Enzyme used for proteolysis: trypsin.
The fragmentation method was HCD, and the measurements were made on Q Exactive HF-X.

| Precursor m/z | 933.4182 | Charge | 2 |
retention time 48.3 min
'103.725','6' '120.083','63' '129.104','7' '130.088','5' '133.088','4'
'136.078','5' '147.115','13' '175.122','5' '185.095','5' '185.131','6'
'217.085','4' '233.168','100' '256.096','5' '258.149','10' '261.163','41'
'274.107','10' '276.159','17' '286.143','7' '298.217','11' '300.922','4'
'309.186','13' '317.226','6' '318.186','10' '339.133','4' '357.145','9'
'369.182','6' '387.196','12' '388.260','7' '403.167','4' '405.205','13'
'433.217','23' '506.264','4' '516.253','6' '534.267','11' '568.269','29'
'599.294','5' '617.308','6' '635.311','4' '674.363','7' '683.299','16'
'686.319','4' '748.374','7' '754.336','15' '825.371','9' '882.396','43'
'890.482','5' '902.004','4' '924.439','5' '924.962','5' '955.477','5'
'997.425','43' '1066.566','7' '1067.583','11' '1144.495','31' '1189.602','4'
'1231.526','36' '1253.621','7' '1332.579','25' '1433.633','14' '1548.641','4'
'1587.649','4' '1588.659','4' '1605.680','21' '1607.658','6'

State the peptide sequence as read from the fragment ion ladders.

The precursor sits at m/z 933.4182 with charge 2+, so the neutral mass is 1864.822 Da.

y ladder from the C-terminus, baseline water + proton = 19.018:
y1 147.115: +128.097 = K
y2 276.159: +129.044 = E
y3 405.205: +129.046 = E
y4 568.269: +163.064 = Y
y5 683.299: +115.030 = D
y6 754.336: +71.037 = A
y7 825.371: +71.035 = A
y8 882.396: +57.025 = G
y9 997.425: +115.029 = tentatively D
y10 1144.495: +147.070 = F
y11 1231.526: +87.031 = S
y12 1332.579: +101.053 = T
y13 1433.633: +101.054 = T
y15 1605.680: +172.047 = a gap that fits D + G (order open)
Remainder from the last y ion to MH+: 260.15 = a gap that fits F + L/I (order open)

The b series is read from the N-terminus and starts from a proton (1.007):
b2 261.163: +260.156 = a gap that fits F + L/I (order open)
b3 318.186: +57.023 = G
b4 433.217: +115.031 = D
b5 534.267: +101.050 = T
b6 635.311: +101.044 = T

Reading, N- to C-terminus: <gap 260.156>GDTTSF<gap 115.029>GAADYEEK (unresolved stretches are given as masses).

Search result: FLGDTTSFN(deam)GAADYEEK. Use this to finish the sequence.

The gap of 260.156 is FL, calculated 260.152.
The gap of 115.029 is N(deam), calculated 115.027.
Total: 1864.800 Da calculated, 1864.822 Da from the precursor.

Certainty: 0.99
Fragment assignments:
233.168 a2
120.083 immonium F
997.425 y9
882.396 y8
261.163 b2
1231.526 y11
1144.495 y10
568.269 y4
1332.579 y12
433.217 b4
1605.680 y15
276.159 y2
683.299 y5
754.336 y6
1433.633 y13
147.115 y1
405.205 y3
387.196 y3-H2O
534.267 b5
318.186 b3
258.149 y2-H2O
274.107 internal GDT
825.371 y7
286.143 internal LGD
129.104 y1-H2O
516.253 b5-H2O
617.308 b6-H2O
136.078 immonium Y
256.096 internal GDT-H2O
130.088 y1-NH3
506.264 a5
1588.659 y15-NH3
635.311 b6
217.085 internal DT